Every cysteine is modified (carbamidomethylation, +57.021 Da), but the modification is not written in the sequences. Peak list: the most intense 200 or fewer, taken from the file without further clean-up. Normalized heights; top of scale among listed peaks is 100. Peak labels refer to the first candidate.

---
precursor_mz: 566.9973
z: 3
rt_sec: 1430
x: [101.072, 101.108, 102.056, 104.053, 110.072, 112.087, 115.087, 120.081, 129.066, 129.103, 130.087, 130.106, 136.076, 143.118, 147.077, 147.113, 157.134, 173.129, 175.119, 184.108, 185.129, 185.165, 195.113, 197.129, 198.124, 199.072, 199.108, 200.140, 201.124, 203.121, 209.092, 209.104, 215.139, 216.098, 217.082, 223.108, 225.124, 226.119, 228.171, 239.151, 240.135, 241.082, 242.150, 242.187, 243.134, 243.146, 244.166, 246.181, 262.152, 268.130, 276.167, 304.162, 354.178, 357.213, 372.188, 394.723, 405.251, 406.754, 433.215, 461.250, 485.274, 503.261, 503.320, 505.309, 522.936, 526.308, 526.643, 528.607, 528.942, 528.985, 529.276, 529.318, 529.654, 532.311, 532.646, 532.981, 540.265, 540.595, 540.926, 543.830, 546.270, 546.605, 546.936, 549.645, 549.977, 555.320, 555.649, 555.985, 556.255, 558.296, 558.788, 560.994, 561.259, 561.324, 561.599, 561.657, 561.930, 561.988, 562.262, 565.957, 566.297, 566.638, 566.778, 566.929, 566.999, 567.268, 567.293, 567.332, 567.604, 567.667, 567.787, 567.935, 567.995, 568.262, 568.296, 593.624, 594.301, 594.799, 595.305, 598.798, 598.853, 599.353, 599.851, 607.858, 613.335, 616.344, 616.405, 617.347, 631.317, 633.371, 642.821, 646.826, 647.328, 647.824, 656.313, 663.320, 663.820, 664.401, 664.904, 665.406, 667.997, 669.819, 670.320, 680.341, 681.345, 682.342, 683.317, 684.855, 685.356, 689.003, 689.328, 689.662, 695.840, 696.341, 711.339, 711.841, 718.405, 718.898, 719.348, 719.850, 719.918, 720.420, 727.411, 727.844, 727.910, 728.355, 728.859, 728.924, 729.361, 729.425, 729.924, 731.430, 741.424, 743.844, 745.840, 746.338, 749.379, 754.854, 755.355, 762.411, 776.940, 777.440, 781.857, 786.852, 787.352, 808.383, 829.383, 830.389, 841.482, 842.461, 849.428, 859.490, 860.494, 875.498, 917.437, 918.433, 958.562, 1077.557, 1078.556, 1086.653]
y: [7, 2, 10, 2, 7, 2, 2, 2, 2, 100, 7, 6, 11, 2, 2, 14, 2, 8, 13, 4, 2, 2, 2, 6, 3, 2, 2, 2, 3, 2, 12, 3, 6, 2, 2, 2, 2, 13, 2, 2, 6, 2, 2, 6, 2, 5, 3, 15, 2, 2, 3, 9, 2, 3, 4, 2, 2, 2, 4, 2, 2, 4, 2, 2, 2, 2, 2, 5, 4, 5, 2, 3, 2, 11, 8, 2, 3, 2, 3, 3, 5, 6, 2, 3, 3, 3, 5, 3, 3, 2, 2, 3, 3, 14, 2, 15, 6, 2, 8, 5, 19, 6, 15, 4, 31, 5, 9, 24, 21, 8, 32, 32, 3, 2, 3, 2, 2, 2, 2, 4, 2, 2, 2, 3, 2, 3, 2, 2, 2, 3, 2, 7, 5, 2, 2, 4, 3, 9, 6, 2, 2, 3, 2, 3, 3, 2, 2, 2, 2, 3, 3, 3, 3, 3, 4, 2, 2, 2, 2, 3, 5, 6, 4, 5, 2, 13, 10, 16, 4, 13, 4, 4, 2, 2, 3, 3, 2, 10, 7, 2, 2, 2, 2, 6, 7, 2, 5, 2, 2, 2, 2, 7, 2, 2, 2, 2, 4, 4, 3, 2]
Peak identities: 147.113 [y1 +K]; 246.181 [y2 +V]; 503.320 [y4 +KE]; 616.405 [y5 +I]; 731.430 [y6 +D]; 859.490 [y7 +Q]; 958.562 [y8 +V]; 1086.653 [y9 +K]; 543.830 [y9²⁺]; 607.858 [y10²⁺ +Q]; 664.401 [y11²⁺ +L]; 728.924 [y12²⁺ +E]; 528.985 [y13³⁺ +K]; 243.146 [b2 +NK]; 372.188 [b3 +E]; 485.274 [b4 +L]; 613.335 [b5 +Q]; 741.424 [b6 +K]; 727.411 [b12²⁺]; 776.940 [b13²⁺ +V]; 129.103 [y1-H2O]; 130.087 [y1-NH3]; 228.171 [y2-H2O]; 357.213 [y3-H2O]; 841.482 [y7-H2O]; 842.461 [y7-NH3]; 598.853 [y10-H2O²⁺]; 719.918 [y12-H2O²⁺]; 226.119 [b2-NH3]; 354.178 [b3-H2O]; 718.405 [b12-H2O²⁺]; 718.898 [b12-NH3²⁺]; 560.994 [precursor-H2O³⁺]; 561.324 [precursor-NH3³⁺]; 566.999 [precursor³⁺]; 101.072 [immonium Q]; 101.108 [immonium K]; 102.056 [immonium E]; 130.106 [y1-H2O 13C]; 529.318 [y13³⁺ 13C]; 529.654 [y13³⁺ 13C2]; 561.657 [precursor-NH3³⁺ 13C]; 561.988 [precursor-NH3³⁺ 13C2]; 567.332 [precursor³⁺ 13C]; 567.667 [precursor³⁺ 13C2]; 599.353 [y10-H2O²⁺ 13C]; 599.851 [y10-H2O²⁺ 13C2]; 664.904 [y11²⁺ 13C]; 665.406 [y11²⁺ 13C2]; 720.420 [y12-H2O²⁺ 13C]; 727.910 [b12²⁺ 13C]; 729.425 [y12²⁺ 13C]; 729.924 [y12²⁺ 13C2]; 777.440 [b13²⁺ 13C]; 860.494 [y7 13C]
Shortlist:
1. NKELQKVQDIKEVK	99%
Calculated monoisotopic mass: 1697.9676 Da; Mass error: +1.5 ppm; Share of listed intensity explained: 40%; Bond coverage: 12 of 13

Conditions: Species sampled: Homo sapiens. Conditions of this sample: strain: K562; material: nuclear fraction; extract: total protein; method: nanoLC-MS/MS Q Exactive Plus, data-dependent. The sample was digested using trypsin. Tandem mass spectra were obtained by HCD.